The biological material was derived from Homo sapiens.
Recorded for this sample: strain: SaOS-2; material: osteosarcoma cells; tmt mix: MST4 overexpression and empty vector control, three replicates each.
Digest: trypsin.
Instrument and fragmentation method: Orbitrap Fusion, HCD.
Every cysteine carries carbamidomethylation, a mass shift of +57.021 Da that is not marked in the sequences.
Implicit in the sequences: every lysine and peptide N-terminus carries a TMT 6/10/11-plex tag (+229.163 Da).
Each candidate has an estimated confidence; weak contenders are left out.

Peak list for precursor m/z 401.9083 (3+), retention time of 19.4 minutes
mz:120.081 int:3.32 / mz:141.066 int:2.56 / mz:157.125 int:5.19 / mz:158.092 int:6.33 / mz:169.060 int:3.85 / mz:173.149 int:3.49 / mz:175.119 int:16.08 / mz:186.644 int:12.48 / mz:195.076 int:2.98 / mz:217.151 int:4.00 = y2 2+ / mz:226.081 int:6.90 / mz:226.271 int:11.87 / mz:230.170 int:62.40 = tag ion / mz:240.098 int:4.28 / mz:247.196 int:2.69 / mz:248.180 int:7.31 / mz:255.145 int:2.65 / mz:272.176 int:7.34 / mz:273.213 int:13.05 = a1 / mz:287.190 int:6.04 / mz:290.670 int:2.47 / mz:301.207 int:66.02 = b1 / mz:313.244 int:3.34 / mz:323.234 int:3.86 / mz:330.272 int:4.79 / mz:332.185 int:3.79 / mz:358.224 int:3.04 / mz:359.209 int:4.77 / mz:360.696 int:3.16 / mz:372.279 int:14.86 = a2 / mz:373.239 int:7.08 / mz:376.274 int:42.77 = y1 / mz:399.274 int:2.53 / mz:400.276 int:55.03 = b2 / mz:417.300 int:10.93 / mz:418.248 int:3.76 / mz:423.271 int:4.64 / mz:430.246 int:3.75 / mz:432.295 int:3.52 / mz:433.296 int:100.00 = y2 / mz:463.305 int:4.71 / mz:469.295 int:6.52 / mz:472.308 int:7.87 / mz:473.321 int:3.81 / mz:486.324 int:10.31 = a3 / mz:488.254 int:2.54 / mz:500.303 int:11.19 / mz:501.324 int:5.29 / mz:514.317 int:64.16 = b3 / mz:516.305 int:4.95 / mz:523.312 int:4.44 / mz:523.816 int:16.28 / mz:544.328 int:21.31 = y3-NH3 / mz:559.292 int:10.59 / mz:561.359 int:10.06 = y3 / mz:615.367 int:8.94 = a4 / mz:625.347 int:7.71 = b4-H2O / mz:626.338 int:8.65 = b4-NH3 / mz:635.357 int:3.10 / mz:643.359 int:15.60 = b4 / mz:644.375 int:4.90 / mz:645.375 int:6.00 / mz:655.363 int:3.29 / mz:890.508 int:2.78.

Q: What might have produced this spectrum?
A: AVNEQGK, 0.98

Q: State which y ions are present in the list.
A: y1, y2 and y3.

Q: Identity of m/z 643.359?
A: What appears at m/z 643.359 is b4, namely the first 4 residues (AVNE), charge 1+.